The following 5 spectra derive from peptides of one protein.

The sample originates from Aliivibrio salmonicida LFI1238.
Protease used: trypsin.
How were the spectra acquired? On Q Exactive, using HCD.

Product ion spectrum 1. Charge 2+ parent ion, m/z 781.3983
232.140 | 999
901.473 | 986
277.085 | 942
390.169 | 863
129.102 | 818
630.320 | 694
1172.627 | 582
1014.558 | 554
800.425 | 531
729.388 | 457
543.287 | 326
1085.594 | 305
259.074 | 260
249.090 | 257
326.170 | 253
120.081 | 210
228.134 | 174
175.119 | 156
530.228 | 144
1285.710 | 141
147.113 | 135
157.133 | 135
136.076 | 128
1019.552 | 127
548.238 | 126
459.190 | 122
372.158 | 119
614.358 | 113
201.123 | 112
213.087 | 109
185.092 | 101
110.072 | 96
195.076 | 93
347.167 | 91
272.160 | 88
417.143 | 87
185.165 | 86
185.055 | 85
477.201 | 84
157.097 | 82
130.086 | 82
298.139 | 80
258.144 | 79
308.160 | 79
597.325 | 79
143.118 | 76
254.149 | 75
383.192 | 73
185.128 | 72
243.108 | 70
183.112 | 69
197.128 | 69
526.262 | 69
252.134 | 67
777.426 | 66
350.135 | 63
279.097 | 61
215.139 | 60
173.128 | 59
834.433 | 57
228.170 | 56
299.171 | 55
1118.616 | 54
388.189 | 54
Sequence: M(ox)ELSALTAVSPVDGR
Probability: 99%
Alternative assignments: none
Marked peaks: 232.140 y2 | 901.473 y9 | 277.085 b2 | 390.169 b3 | 630.320 y6 | 1172.627 y12 | 1014.558 y10 | 800.425 y8 | 729.388 y7 | 543.287 y5 | 1085.594 y11 | 259.074 b2-H2O | 249.090 a2 | 326.170 b3-CH4SO | 175.119 y1 | 530.228 b5-H2O | 1285.710 y13 | 157.133 AL-CO internal | 548.238 b5 | 459.190 b4-H2O | 372.158 b3-H2O | 201.123 LS internal | 213.087 b2-CH4SO | 185.092 SP internal | 347.167 y3 | 272.160 LSA internal | 477.201 b4 | 157.097 SP-CO internal | 258.144 AVS internal | 597.325 b6-CH4SO | 254.149 LSA-H2O internal | 185.128 AL internal | 183.112 LS-H2O internal | 197.128 PV internal | 526.262 y5-NH3 | 215.139 LT internal | 173.128 LS-CO internal
Further peaks fit a co-eluting peptide: DSNQVEIYPIAGTR (2+), giving 614.358 y6 | 777.426 y7 | 1019.552 y9 | 1118.616 y10

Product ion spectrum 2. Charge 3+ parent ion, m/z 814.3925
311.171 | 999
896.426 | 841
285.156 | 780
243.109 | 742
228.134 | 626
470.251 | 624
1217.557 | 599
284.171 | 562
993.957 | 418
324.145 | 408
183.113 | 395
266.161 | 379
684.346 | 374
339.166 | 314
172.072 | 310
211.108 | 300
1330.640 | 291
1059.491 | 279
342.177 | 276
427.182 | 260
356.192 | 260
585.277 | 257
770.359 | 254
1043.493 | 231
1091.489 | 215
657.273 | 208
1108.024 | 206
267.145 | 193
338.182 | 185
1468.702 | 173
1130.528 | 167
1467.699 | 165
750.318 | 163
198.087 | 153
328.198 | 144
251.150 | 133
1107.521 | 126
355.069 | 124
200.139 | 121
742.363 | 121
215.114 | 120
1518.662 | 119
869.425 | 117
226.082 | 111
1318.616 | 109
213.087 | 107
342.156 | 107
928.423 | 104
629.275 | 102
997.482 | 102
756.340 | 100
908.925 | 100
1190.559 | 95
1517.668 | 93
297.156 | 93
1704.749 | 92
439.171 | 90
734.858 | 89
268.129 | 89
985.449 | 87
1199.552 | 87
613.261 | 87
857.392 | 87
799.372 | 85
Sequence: INGAVGNYNAHLSAYPDVDWHK
Probability: 99%
Alternative assignments: none
Marked peaks: 896.426 y7 | 285.156 b3 | 243.109 NGA internal | 228.134 b2 | 470.251 y3 | 1217.557 y10 | 284.171 y2 | 993.957 y17^2+ | 324.145 WH internal | 266.161 y2-H2O | 684.346 y5 | 339.166 b4-NH3 | 172.072 NG internal | 211.108 b2-NH3 | 1330.640 y11 | 1059.491 y8 | 342.177 NGAV internal | 427.182 PDVD internal | 356.192 b4 | 585.277 y4 | 1043.493 y18^2+ | 1108.024 y20^2+ isotope | 267.145 b3-H2O | 338.182 b4-H2O | 1468.702 y12 isotope | 1130.528 y9 | 1467.699 y12 | 750.318 PDVDWH internal | 328.198 a4 | 251.150 HL internal | 1107.521 y20^2+ | 200.139 a2 | 213.087 PD internal | 439.171 DWH internal | 268.129 b3-NH3 | 985.449 y17-NH3^2+ | 1199.552 y10-H2O | 613.261 PDVDW internal | 799.372 y6

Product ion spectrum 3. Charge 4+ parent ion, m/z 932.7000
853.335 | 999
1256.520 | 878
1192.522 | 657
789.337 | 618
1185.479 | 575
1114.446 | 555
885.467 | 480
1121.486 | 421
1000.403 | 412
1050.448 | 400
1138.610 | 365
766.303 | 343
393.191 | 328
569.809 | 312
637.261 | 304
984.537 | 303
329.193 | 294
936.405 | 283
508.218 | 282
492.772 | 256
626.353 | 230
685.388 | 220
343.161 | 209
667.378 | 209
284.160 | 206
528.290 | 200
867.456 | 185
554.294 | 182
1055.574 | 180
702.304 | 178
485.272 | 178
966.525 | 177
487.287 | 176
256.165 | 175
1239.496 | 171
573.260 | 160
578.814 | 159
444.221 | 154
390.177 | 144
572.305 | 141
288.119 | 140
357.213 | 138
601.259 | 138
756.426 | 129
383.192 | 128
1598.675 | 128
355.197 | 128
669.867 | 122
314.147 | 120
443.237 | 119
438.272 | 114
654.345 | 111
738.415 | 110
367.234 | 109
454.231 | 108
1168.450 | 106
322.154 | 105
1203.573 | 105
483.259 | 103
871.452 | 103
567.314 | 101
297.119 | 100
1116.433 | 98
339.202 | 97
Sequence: LAATQSIAEVATLSAEANQFLDNIAANFSEEDAM(ox)R
Probability: 99%
Alternative assignments: none
Marked peaks: 853.335 y7 | 1256.520 y11 | 1192.522 y11-CH4SO | 789.337 y7-CH4SO | 1185.479 y10 | 1114.446 y9 | 885.467 b9 | 1121.486 y10-CH4SO | 1000.403 y8 | 1050.448 y9-CH4SO | 1138.610 b12-H2O | 766.303 y6 | 393.191 y3 | 637.261 y5 | 984.537 b10 | 329.193 y3-CH4SO | 936.405 y8-CH4SO | 508.218 y4 | 685.388 b7 | 343.161 LDN internal | 667.378 b7-H2O | 867.456 b9-H2O | 554.294 b6-H2O | 1055.574 b11 | 702.304 y6-CH4SO | 485.272 b5 | 966.525 b10-H2O | 256.165 b3 | 1239.496 y11-NH3 | 573.260 y5-CH4SO | 444.221 y4-CH4SO | 390.177 NQF internal | 572.305 b6 | 288.119 SAE internal | 357.213 b4 | 756.426 b8 | 1598.675 y14 | 314.147 ANQ internal | 738.415 b8-H2O | 1168.450 y10-NH3 | 322.154 y2 | 339.202 b4-H2O

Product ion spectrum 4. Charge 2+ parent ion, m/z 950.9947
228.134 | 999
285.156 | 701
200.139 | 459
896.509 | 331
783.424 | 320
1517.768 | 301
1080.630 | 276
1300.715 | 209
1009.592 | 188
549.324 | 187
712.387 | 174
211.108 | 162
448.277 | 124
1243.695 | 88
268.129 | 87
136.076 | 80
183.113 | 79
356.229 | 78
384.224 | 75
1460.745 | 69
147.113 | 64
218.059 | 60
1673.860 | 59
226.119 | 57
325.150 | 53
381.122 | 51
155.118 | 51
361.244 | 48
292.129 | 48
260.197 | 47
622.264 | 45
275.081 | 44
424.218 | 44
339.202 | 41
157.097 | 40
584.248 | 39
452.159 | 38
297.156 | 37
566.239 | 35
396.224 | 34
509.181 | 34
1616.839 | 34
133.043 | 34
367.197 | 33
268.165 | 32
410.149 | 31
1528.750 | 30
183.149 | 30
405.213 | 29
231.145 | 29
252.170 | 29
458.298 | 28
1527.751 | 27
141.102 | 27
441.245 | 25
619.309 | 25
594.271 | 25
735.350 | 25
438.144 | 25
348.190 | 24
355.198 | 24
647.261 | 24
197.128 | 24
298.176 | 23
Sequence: NLGVGC(cam)GYAIIAYTSTLK
Probability: 99%
Alternative assignments: none
Marked peaks: 228.134 b2 | 285.156 b3 | 200.139 a2 | 896.509 y8 | 783.424 y7 | 1517.768 y14 | 1080.630 y10 | 1300.715 y12 | 1009.592 y9 | 549.324 y5 | 712.387 y6 | 211.108 b2-NH3 | 448.277 y4 | 1243.695 y11 | 268.129 b3-NH3 | 136.076 Y immonium | 356.229 a4 | 384.224 b4 | 1460.745 y13 | 147.113 y1 | 218.059 GC(cam) internal | 1673.860 y16 | 381.122 C(cam)GY internal | 361.244 y3 | 292.129 GYA internal | 260.197 y2 | 275.081 GC(cam)G internal | 424.218 b5-NH3 | 157.097 GV internal | 584.248 b6-NH3 | 452.159 C(cam)GYA internal | 1616.839 y15 | 133.043 C(cam) immonium | 367.197 b4-NH3 | 405.213 GYAI internal | 441.245 b5 | 438.144 GC(cam)GY internal | 348.190 YAI internal

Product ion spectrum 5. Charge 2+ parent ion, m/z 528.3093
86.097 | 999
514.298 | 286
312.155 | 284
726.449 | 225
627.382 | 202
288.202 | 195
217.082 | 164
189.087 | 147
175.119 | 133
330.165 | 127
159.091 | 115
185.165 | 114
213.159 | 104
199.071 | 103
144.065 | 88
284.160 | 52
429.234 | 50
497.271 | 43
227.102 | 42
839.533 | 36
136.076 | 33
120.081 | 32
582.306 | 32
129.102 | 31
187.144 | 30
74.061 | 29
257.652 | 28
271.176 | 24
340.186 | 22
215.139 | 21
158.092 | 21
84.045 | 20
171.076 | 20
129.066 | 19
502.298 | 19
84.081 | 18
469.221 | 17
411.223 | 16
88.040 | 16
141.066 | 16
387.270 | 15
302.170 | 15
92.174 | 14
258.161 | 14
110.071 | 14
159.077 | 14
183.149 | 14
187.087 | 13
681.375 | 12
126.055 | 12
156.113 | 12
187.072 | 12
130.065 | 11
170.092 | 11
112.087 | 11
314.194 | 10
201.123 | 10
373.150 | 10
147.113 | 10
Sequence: DTIVLPEIR
Probability: 99%
Alternative assignments: none
Marked peaks: 86.097 L/I immonium | 514.298 y4 | 312.155 b3-H2O | 726.449 y6 | 627.382 y5 | 288.202 y2 | 217.082 b2 | 189.087 a2 | 175.119 y1 | 330.165 b3 | 185.165 IV-CO internal | 213.159 IV internal | 199.071 b2-H2O | 429.234 b4 | 497.271 y4-NH3 | 227.102 PE internal | 839.533 y7 | 187.144 TI-CO internal | 74.061 T immonium | 257.652 y4^2+ | 271.176 y2-NH3 | 340.186 LPE internal | 215.139 TI internal | 158.092 y1-NH3 | 84.045 E-H2O immonium | 411.223 b4-H2O | 88.040 a1 | 302.170 a3 | 112.087 R-NH3 immonium | 314.194 y5^2+
Further peaks fit a co-eluting peptide: ADWVLYMR (2+), giving 187.072 b2 | 373.150 b3 | 469.221 y3 | 582.306 y4 | 681.375 y5

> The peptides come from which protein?
Adenylosuccinate lyase (purB, B6EIL0).

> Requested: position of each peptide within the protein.
MELSALTAVSPVDGR (1-15), LAATQSIAEVATLSAEANQFLDNIAANFSEEDAMR (47-81), DTIVLPEIR (140-148), INGAVGNYNAHLSAYPDVDWHK (207-228), NLGVGCGYAIIAYTSTLK (346-363).

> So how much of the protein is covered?
22% coverage, from 99 of 456 residues.